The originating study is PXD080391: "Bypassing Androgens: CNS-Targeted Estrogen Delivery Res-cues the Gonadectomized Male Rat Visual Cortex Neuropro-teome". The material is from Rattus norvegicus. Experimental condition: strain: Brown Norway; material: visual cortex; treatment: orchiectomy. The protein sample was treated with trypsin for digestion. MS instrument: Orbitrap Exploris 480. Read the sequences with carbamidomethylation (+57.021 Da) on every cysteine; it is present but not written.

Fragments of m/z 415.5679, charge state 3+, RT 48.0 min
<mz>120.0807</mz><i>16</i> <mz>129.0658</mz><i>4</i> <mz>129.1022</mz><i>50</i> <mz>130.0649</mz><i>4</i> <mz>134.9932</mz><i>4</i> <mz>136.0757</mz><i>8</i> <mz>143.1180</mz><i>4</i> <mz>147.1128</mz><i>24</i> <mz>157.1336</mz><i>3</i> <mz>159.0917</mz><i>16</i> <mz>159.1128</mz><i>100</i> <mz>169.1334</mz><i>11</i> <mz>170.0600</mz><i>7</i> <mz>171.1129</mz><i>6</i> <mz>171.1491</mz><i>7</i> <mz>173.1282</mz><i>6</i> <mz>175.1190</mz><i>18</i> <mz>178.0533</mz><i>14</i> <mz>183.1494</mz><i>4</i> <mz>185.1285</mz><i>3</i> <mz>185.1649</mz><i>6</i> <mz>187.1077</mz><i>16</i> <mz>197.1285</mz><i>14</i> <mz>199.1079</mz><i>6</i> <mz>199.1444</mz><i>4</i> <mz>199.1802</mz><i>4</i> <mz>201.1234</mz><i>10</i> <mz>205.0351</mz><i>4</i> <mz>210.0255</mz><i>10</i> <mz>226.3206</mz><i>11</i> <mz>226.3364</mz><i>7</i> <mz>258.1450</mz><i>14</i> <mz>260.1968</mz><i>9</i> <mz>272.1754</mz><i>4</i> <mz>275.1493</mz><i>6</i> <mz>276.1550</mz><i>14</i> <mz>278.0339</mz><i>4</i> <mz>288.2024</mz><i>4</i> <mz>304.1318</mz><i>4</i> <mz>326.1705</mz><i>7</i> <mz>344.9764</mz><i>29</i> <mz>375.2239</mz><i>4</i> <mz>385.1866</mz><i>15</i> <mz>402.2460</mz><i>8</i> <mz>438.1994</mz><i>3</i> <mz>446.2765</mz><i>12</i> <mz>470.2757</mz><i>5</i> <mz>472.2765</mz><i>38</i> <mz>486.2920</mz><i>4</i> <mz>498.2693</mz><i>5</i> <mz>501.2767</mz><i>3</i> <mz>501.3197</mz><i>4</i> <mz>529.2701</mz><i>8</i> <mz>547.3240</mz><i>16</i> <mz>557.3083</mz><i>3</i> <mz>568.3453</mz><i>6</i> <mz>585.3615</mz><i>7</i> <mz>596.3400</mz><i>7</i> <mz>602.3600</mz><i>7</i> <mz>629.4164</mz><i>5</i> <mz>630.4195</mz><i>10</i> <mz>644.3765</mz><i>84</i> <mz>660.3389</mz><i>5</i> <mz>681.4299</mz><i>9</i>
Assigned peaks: 147.1128 = y(1); 276.1550 = y(2); 375.2239 = y(3); 472.2765 = y(4); 585.3615 = y(5); 304.1318 = b(3); 660.3389 = b(6); 129.1022 = y(1)-H2O; 258.1450 = y(2)-H2O; 596.3400 = b(6)-CH4SO
Potential peptides:
* M(ox)GVDKIIPVEK (0.99)
Calculated mass: 1243.6846 Da; Error: -2.2 ppm; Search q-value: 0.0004; Protein: Microtubule-associated protein RP/EB family member 3 (Mapre3, Q5XIT1); Taxon: Rattus norvegicus; Measured neutral mass: 1243.682 Da